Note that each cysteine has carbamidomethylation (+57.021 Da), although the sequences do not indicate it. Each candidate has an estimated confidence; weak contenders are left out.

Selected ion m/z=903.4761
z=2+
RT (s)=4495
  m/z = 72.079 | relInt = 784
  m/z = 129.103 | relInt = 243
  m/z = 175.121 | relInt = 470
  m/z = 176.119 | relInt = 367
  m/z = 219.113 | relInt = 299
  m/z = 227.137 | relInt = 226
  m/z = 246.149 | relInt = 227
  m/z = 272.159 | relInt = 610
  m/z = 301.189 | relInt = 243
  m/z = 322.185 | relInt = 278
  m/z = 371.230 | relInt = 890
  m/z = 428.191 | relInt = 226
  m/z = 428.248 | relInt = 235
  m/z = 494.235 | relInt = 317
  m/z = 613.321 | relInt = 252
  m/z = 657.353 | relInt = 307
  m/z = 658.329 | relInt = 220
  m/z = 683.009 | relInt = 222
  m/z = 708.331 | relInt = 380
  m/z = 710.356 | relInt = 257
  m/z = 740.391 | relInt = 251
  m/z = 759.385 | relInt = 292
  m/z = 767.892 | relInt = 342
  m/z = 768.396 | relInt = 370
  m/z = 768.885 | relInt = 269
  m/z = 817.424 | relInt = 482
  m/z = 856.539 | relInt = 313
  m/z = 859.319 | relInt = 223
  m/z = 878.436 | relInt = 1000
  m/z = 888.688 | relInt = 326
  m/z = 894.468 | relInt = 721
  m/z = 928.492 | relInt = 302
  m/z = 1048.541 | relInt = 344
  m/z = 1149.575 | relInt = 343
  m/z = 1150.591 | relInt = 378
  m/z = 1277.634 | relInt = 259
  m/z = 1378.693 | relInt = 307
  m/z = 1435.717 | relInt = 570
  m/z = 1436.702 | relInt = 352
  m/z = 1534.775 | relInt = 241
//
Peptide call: TAVVGTQTGIGLVDGDFR, almost certain
Modifications: none | Elemental formula: C78H128N22O27 | Calculated monoisotopic mass: 1804.9319 Da | Intensity explained: 68% | Bonds covered: 12 of 17 | Protein match: Sulfatase (yidJ, I3R1T9) | Taxon: Haloferax mediterranei
Identified fragments: 175.121: y1, 322.185: y2, 494.235: y4, 708.331: y6, 878.436: y8, 1048.541: y10, 1149.575: y11, 1277.634: y12, 1378.693: y13, 1435.717: y14, 1534.775: y15, 767.892: y15++, 817.424: y16++, 272.159: b3, 371.230: b4, 428.248: b5, 657.353: b7, 928.492: b10, 759.385: y15-NH3++, 740.391: b8-H2O, 894.468: prec-H2O++, 72.079: immonium V, 768.396: y15++ isotope

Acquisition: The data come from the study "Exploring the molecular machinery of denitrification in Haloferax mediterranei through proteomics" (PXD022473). The sample under study is from Haloferax mediterranei ATCC 33500. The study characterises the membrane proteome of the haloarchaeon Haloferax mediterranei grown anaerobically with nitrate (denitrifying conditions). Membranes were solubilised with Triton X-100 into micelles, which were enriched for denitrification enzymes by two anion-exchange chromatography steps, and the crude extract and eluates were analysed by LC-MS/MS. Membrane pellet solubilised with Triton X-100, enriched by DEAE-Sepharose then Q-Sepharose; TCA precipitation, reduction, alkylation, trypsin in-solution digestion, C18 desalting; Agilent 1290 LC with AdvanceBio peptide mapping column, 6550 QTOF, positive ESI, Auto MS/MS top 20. The sample: strain: R-4 (ATCC 33500); material: membrane fraction (detergent micelles); genotype: wild type; treatment: anaerobic with 50 mM nitrate (denitrifying); time: 6 days anaerobic incubation; medium: 20% salt water with 0.5% yeast extract; extract: Triton X-100 solubilised membrane proteins; method: reversed-phase peptide LC, positive ESI QTOF, Auto MS/MS. The protein sample was treated with trypsin for digestion. Fragmentation was done with CID.